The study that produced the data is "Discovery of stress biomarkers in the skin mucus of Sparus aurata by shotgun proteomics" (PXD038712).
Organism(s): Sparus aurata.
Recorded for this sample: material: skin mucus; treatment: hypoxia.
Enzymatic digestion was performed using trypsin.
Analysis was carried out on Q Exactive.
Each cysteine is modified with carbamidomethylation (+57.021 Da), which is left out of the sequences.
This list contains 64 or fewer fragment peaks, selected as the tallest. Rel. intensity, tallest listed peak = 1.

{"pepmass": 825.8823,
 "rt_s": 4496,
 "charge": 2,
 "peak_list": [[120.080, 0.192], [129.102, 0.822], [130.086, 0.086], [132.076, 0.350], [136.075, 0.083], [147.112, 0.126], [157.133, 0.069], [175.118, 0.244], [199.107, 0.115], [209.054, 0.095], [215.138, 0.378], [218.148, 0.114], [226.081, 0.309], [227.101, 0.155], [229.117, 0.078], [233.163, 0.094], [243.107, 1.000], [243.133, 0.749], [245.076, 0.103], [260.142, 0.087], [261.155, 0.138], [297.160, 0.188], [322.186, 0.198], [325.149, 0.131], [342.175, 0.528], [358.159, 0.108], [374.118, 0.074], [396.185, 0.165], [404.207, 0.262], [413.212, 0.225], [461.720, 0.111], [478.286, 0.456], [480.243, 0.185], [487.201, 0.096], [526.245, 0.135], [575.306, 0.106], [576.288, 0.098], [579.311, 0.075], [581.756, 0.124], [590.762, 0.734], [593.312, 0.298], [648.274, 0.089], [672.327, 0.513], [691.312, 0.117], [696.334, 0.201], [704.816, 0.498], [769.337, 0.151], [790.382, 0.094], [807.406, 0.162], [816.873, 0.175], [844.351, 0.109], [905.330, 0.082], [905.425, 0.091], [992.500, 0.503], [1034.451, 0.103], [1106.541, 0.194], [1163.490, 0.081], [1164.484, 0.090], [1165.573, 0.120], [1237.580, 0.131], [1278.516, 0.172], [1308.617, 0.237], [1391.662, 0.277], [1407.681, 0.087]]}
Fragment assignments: 120.080 immonium F; 175.118 y1; 215.138 a2; 229.117 int. ID; 243.133 b2; 245.076 int. DE; 322.186 y2; 358.159 int. EID; 374.118 int. DEE; 404.207 y6++; 461.720 y7++; 478.286 y3; 487.201 int. EIDE; 526.245 y8++; 575.306 y4-H2O; 576.288 y4-NH3; 581.756 y9-H2O++; 590.762 y9++; 593.312 y4; 648.274 y10++; 691.312 y5-NH3; 704.816 y11++; 769.337 y12++; 790.382 y6-NH3; 807.406 y6; 816.873 prec-H2O++; 844.351 b7; 1034.451 y8-NH3; 1163.490 y9-NH3; 1164.484 y9-NH3 isotope; 1278.516 y10-NH3
Best match: IEIDEEDVDDRFR
Chance of being right: 0.99
Elemental formula: C69H107N19O28; Theoretical neutral mass: 1649.7533 Da; Precursor error: -2.0 ppm; Explained intensity: 46%; Source protein: Calpain-2 catalytic subunit (CAPN2, A0A671TFU1); Protein's organism: Sparus aurata; Order not shown by the fragments: V8-D9